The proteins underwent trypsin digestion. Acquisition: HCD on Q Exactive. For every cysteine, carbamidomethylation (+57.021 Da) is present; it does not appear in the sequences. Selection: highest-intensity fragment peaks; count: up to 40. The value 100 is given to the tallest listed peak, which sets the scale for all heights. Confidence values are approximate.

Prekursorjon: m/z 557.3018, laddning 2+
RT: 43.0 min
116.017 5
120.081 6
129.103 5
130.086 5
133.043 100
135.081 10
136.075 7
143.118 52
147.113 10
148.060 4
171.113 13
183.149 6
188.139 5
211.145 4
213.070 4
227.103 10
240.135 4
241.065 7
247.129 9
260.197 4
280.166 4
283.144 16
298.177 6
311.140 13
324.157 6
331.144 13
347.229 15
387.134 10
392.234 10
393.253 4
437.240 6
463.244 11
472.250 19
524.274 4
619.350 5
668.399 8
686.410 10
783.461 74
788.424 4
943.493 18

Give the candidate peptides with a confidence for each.
GICPEPISLK
Estimated confidence: 0.99

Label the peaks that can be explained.
C(cam) immonium 133.043 | y7 783.461 | a2 143.118 | y8^2+ 472.250 | y8 943.493 | y3 347.229 | b2 171.113 | b3 331.144 | y8-H2O^2+ 463.244 | y6 686.410 | internal CPE 387.134 | internal PE 227.103 | y1 147.113 | y7^2+ 392.234 | y6-H2O 668.399 | internal PIS 298.177 | internal PEPI 437.240 | internal PI-CO 183.149 | internal PEP 324.157 | y1-H2O 129.103 | y1-NH3 130.086 | internal PIS-H2O 280.166 | y2 260.197 | internal PEPIS 524.274 | internal PI 211.145

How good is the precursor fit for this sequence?
Taking 557.3023 as the calculated m/z, the error equals -0.8 ppm.